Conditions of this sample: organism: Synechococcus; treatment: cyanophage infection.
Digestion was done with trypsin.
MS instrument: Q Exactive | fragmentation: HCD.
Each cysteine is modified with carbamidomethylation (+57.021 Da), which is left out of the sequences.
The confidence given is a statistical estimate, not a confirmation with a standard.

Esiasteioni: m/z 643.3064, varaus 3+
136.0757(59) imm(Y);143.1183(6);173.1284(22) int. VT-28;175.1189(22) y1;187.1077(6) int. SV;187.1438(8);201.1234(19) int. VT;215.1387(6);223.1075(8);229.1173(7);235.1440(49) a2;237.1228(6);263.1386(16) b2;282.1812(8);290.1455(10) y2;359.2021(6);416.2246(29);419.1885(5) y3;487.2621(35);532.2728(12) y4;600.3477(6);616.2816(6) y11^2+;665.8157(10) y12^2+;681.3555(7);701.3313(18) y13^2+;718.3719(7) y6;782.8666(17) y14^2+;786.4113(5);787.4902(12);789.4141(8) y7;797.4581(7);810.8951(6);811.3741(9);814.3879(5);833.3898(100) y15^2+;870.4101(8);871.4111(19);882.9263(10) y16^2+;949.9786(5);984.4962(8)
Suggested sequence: YVTYAVFTGDASVLEDR with a sodium ion in place of a proton (+21.982 Da) (unlocalised) [high]